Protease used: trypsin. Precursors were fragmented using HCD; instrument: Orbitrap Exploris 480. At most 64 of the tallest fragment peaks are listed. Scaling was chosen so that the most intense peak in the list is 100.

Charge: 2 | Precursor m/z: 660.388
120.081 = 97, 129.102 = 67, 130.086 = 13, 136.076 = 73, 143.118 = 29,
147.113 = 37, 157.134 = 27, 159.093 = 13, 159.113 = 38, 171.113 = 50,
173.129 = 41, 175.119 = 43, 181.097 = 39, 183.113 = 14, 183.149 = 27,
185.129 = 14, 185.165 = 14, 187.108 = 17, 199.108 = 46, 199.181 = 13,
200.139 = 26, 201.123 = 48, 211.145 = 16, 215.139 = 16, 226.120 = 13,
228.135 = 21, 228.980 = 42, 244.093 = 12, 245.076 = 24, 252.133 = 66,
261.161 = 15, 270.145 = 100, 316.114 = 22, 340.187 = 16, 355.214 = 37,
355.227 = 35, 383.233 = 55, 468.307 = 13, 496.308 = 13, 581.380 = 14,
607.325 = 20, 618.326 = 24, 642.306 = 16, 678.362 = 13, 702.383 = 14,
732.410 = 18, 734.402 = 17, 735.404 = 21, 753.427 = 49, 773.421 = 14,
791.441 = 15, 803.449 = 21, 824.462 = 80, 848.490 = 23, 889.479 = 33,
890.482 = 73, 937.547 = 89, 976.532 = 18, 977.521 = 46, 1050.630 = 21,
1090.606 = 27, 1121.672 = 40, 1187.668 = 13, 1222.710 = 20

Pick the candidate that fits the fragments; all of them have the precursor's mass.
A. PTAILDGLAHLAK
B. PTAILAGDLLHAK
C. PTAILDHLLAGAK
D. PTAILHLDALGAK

Candidate B. Per candidate, the matched b and y ions number 11 for A, 13 for B, 11 for C and 10 for D.

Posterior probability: 99%
Peak annotations:
m/z 129.102: y1-18
m/z 130.086: y1-17
m/z 147.113: y1
m/z 157.134: int. AI-28
m/z 171.113: a2
m/z 181.097: b2-18
m/z 185.129: int. AI
m/z 199.108: b2
m/z 200.139: y2-18
m/z 201.123: y2-17
m/z 244.093: int. AGD
m/z 252.133: b3-18
m/z 270.145: b3
m/z 340.187: y6-17^2+
m/z 355.214: y3
m/z 383.233: b4
m/z 496.308: b5
m/z 581.380: y5
m/z 753.427: y7
m/z 824.462: y8
m/z 937.547: y9
m/z 1050.630: y10
m/z 1121.672: y11
m/z 1222.710: y12